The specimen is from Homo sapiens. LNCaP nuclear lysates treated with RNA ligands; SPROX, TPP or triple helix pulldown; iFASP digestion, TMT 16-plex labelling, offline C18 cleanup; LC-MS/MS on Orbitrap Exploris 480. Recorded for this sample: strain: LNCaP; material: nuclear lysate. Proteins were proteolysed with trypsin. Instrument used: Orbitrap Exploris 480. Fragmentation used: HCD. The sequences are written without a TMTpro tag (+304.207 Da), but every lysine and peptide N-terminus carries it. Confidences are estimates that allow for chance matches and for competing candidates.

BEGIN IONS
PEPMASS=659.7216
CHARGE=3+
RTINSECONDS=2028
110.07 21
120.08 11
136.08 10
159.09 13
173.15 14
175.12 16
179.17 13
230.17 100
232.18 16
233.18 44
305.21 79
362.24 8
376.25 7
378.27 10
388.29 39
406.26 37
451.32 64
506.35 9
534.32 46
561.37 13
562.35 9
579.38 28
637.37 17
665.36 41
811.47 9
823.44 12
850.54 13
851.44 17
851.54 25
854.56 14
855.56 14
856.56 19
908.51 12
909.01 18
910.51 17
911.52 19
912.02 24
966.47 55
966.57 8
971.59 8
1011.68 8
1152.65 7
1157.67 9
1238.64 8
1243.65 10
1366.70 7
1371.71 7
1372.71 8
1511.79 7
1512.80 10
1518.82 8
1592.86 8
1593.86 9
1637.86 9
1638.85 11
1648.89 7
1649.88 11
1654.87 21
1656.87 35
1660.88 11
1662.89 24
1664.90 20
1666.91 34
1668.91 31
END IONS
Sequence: TQMWDKQK, probability 0.99
Formula: C70[13C]21H148N16[15N]6O23S; Theoretical neutral mass: 1976.1335 Da; Cleavages seen: 7 of 7; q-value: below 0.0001; Protein match: Transmembrane emp24 domain-containing protein 4 (TMED4, Q7Z7H5); Position in protein: 58-65; Order not shown by the fragments: none
Peak identities: 451.32 y1 | 579.38 y2 | 1011.68 y3 | 406.26 b1 | 534.32 b2 | 665.36 b3 | 851.44 b4 | 966.47 b5 | 561.37 y2-H2O | 562.35 y2-NH3 | 378.27 a1 | 637.37 a3 | 823.44 a4 | 159.09 imm(W) | 305.21 intact tag